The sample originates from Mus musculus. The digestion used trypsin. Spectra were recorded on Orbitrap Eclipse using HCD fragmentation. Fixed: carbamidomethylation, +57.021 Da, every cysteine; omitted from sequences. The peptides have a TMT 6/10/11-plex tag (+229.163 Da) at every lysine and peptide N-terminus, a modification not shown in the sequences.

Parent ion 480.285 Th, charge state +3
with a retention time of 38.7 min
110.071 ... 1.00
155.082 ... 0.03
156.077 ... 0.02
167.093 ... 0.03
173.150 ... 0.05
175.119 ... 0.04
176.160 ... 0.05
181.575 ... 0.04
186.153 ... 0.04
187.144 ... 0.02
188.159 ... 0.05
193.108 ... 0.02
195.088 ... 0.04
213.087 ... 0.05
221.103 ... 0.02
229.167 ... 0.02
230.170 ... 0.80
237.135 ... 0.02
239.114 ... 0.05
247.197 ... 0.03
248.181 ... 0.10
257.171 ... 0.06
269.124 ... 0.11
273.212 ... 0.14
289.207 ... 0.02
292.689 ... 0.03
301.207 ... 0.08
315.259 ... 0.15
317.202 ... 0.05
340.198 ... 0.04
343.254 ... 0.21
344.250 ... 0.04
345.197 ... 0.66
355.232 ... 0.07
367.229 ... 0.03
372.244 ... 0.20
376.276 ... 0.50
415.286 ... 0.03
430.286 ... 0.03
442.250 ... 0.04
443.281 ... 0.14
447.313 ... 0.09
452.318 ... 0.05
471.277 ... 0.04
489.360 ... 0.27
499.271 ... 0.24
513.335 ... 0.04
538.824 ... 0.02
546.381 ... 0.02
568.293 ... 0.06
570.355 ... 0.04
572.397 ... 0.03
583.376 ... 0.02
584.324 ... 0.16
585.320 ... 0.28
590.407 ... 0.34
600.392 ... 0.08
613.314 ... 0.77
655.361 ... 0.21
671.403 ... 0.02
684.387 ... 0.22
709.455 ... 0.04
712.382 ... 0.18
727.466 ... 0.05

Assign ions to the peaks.
376.276 (y1) | 489.360 (y2) | 590.407 (y3) | 727.466 (y4) | 345.197 (b1) | 442.250 (b2) | 499.271 (b3) | 613.314 (b4) | 712.382 (b5) | 572.397 (y3-H2O) | 709.455 (y4-H2O) | 355.232 (y4-H2O++) | 538.824 (y8-H2O++) | 317.202 (a1) | 471.277 (a3) | 585.320 (a4) | 684.387 (a5) | 155.082 (int. PG) | 221.103 (int. HT-H2O) | 237.135 (int. VH) | 239.114 (int. HT) | 269.124 (int. PGN) | 110.071 (Imm-H) | 230.170 (cleaved tag)

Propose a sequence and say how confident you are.
DPGNVHTLK
How sure: 0.99